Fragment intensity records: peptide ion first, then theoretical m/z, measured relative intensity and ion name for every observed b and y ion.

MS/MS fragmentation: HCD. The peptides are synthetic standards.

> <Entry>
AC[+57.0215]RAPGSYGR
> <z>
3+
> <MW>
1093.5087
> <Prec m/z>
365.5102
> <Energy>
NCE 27
    m/z (Th)    Abundance   assignment
     175.119           16           y1
     194.592           21         b3++
     198.106            4         y3++
     230.110           12         b4++
     232.140           22           y2
     307.147            4         b6++
     318.659            9         y6++
     388.176           29           b3
     395.204           31           y3
     432.228           44         y8++
     459.213           31           b4
     482.236           23           y4
     512.243          100         y9++
     539.257           44           y5
     613.287           14           b6
     636.310           19           y6
     700.320            6           b7
     707.347            5           y7

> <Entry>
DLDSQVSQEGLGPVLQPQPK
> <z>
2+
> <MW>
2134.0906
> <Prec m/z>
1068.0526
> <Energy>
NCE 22
    m/z (Th)    Abundance   assignment
     147.113            5           y1
     244.166           32           y2
     431.177            6           b4
     469.277           82           y4
     559.236           16           b5
     597.336           32           y5
     658.304           52           b6
     710.420           27           y6
     745.336           14           b7
     873.395           10           b8
     896.484            6        y17++
     906.541           41           y8
     963.562          100           y9
    1002.437           28           b9
    1076.646           14          y10
    1133.668           40          y11
    1172.543           36          b11
    1229.564           13          b12
    1262.710           17          y12
    1390.769           12          y13
    1477.801           38          y14
    1538.770            9          b15
    1576.869           12          y15
    1666.828           20          b16

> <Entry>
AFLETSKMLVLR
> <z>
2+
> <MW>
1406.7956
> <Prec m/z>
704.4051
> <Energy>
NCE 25
    m/z (Th)    Abundance   assignment
     175.119           23           y1
     219.113           42           b2
     288.203           10           y2
     332.197           25           b3
     387.271           12           y3
     461.239           11           b4
     474.289            8         y8++
     500.355           15           y4
     538.810           29         y9++
     562.287            4           b5
     595.352          100        y10++
     631.396           24           y5
     668.886           24        y11++
     759.491           23           y6
     846.523           41           y7
     908.455            7           b8
     947.571           56           y8
    1021.539            8           b9
    1076.613           43           y9
    1120.607            6          b10
    1189.697           24          y10
    1233.691            5          b11

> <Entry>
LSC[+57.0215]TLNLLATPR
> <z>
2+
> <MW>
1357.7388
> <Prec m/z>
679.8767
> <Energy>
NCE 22
    m/z (Th)    Abundance   assignment
     175.119            3           y1
     201.123           12           b2
     272.172           74           y2
     361.154           10           b3
     373.219          100           y3
     444.257           77           y4
     462.202           16           b4
     557.341           69           y5
     575.286           18           b5
     579.819           69        y10++
     623.335           19        y11++
     670.425           26           y6
     689.329           14           b6
     784.468           78           y7
     802.413           21           b7
     897.552           35           y8
     915.497           16           b8
     986.534           23           b9
     998.599           35           y9
    1087.582           11          b10
    1158.630           16          y10
    1245.662            4          y11

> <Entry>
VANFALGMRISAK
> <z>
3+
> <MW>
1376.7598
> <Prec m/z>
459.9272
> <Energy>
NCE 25
    m/z (Th)    Abundance   assignment
     147.113            3           y1
     171.113           21           b2
     218.150            2           y2
     285.156            4           b3
     287.687            1         y5++
     305.182            1           y3
     353.207            1         y6++
     381.718            3         y7++
     418.266            1           y4
     432.224            1           b4
     438.260            7         y8++
     473.779           18         y9++
     503.261            1           b5
     547.313           24        y10++
     574.367            1           y5
     604.334          100        y11++
     616.334            1        b12++
     639.853           78        y12++
     705.408            1           y6
     762.429           10           y7
     875.513            7           y8
     946.550            5           y9
    1093.619            1          y10

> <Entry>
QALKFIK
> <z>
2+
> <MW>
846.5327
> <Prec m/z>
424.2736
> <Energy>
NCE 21
    m/z (Th)    Abundance   assignment
     147.113          100           y1
     200.103           34           b2
     260.197           19           y2
     313.187           16           b3
     324.726           13         y5++
     351.221            6         b6++
     360.244           12         y6++
     407.265           50           y3
     535.360           31           y4
     588.350            7           b5
     648.444           84           y5
     701.434           58           b6
     719.481           30           y6

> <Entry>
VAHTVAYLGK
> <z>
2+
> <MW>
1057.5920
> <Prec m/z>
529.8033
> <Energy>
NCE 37
    m/z (Th)    Abundance   assignment
     147.113           37           y1
     171.113            9           b2
     204.134          100           y2
     290.166           13         b6++
     308.172           40           b3
     317.218           43           y3
     409.219           34           b4
     444.751           37         y8++
     480.269           30         y9++
     480.282           30           y4
     508.288            9           b5
     551.319           27           y5
     579.325           27           b6
     650.387           21           y6
     742.388           14           b7
     751.435           38           y7
     855.472            1           b8
     888.494            6           y8
     912.494            1           b9
     959.531            2           y9

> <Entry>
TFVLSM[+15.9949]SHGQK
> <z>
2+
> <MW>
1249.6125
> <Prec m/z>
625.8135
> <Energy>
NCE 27
    m/z (Th)    Abundance   assignment
     147.113            6           y1
     249.123          100           b2
     275.171            2           y2
     332.193           13           y3
     348.192           53           b3
     352.163            1         y6++
     395.679            4         y7++
     452.221           13         y8++
     461.276            6           b4
     469.252            6           y4
     501.755           49         y9++
     548.308            2           b5
     556.284            9           y5
     575.290           10        y10++
     695.343            1           b6
     703.319           10           y6
     782.375            1           b7
     790.351           57           y7
     903.435           59           y8
     919.434            3           b8
     976.456            2           b9
    1002.504           38           y9
    1104.514            4          b10
    1149.572            1          y10

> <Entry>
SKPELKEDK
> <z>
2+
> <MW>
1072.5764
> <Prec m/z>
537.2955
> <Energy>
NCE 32
    m/z (Th)    Abundance   assignment
     147.113            3           y1
     216.134           28           b2
     262.140            5           y2
     391.182            2           y3
     429.732           42         y7++
     442.230            1           b4
     464.243            1         b8++
     493.779            2         y8++
     519.277            5           y4
     555.314            1           b5
     632.361            9           y5
     683.409            1           b6
     761.404            5           y6
     812.451            2           b7
     858.457          100           y7
     927.478            1           b8

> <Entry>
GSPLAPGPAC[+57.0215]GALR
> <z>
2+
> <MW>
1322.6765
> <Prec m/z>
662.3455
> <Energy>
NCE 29
    m/z (Th)    Abundance   assignment
     175.119            1           y1
     242.114            4           b3
     355.198            8           b4
     372.695            3         y7++
     401.205            1         y8++
     426.235           17           b5
     449.732           27         y9++
     485.250           10        y10++
     523.287            1           b6
     576.292            1           y5
     590.319            8        y12++
     647.329            1           y6
     744.382            4           y7
     801.404            5           y8
     898.456          100           y9
     969.493           12          y10
    1082.578            2          y11

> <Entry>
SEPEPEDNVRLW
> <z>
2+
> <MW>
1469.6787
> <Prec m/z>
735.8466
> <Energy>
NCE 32
    m/z (Th)    Abundance   assignment
     205.097            2           y1
     217.082            8           b2
     314.135            2           b3
     318.181            2           y2
     443.177            2           b4
     474.282            4           y3
     514.762           61         y8++
     573.351            2           y4
     579.283            1         y9++
     627.809           17        y10++
     687.394            9           y5
     692.331            1        y11++
     802.421           12           y6
     931.463            8           y7
    1028.516          100           y8
    1153.512            1          b10
    1157.559            6           y9
    1254.611           16          y10

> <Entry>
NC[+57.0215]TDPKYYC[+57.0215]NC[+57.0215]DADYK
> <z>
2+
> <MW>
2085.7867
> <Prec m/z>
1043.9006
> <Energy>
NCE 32
    m/z (Th)    Abundance   assignment
     147.113           13           y1
     275.081           50           b2
     310.176           64           y2
     376.129            6           b3
     425.203           12           y3
     491.155           42           b4
     496.240           18           y4
     611.267            5           y5
     716.303            2           b6
     738.771            2        b11++
     771.298            6           y6
     796.284            4        b12++
     798.827          100        y12++
     856.340            2        y13++
     879.367           13           b7
     885.341           11           y7
     889.316            4        b14++
     906.864            7        y14++
     986.879            5        y15++
    1042.430           10           b8
    1045.371           20           y8
    1202.460            4           b9
    1208.435           26           y9
    1316.503            2          b10
    1371.498           22          y10
    1596.646           29          y12
    1777.625            4          b14

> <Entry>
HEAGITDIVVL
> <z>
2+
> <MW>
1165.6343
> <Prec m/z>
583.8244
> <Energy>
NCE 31
    m/z (Th)    Abundance   assignment
     132.102            6           y1
     231.170           31           y2
     254.629            1         b5++
     267.109            7           b2
     305.153            1         b6++
     338.146            3           b3
     362.667            4         b7++
     395.167            4           b4
     419.209            8         b8++
     468.743            3         b9++
     508.251           16           b5
     609.299            5           b6
     724.326           93           b7
     837.410          100           b8
     936.479           65           b9
    1035.547            4          b10

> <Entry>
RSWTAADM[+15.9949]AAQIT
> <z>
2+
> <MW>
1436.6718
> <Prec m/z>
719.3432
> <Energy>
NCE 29
    m/z (Th)    Abundance   assignment
     120.066            9           y1
     233.150           30           y2
     244.140            2           b2
     337.174            1         b6++
     361.208            7           y3
     394.688            7         b7++
     430.220            8           b3
     432.245            1           y4
     468.206          100         b8++
     503.282            1           y5
     503.724           87         b9++
     531.267           11           b4
     539.243           40        b10++
     602.305           19           b5
     603.272           15        b11++
     659.814           21        b12++
     673.342           21           b6
     788.369           32           b7
     907.419            1           y9
     935.404           26           b8
    1006.441           34           b9
    1077.478           54          b10
    1205.537           72          b11